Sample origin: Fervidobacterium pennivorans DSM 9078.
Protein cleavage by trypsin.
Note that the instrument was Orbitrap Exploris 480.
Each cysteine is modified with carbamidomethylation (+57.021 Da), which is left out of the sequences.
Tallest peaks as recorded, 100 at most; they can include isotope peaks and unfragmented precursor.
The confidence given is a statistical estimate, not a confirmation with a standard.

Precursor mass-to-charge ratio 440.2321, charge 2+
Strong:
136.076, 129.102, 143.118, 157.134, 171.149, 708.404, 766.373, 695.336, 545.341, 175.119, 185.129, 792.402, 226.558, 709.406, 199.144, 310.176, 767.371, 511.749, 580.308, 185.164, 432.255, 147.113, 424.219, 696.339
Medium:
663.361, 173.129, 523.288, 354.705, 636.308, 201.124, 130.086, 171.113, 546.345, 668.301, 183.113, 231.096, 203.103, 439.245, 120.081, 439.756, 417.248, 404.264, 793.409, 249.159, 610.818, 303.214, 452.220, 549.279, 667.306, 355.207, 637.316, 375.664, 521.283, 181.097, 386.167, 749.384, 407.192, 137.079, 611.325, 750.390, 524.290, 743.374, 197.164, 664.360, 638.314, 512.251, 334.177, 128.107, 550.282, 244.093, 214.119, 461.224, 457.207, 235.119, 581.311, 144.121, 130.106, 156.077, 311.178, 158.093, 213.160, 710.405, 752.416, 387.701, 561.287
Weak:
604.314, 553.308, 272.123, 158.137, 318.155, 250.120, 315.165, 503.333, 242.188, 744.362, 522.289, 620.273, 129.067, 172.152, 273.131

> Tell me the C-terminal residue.
Lysine (K)

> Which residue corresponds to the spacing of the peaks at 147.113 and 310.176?
The residue mass of tyrosine (Y) is 163.063, which matches the gap of 163.063.

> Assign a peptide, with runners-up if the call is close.
LAGDVNYK
Match probability: 98%

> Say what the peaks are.
129.102 = y(1)-H2O, 130.086 = y(1)-NH3, 130.106 = y(1)-H2O isotope, 136.076 = Y immonium, 137.079 = Y immonium isotope, 147.113 = y(1), 157.134 = a(2), 158.137 = a(2) isotope, 185.129 = b(2), 244.093 = internal AGD, 272.123 = internal GDV, 310.176 = y(2), 311.178 = y(2) isotope, 386.167 = internal GDVN, 407.192 = y(3)-NH3, 424.219 = y(3), 523.288 = y(4), 524.290 = y(4) isotope, 695.336 = y(6), 696.339 = y(6) isotope, 766.373 = y(7), 767.371 = y(7) isotope
Likely also present: VVVTEECVTKR (3+), giving 175.119 = y(1), 199.144 = b(2), 303.214 = y(2), 404.264 = y(3), 503.333 = y(4), 663.361 = y(5), 792.402 = y(6)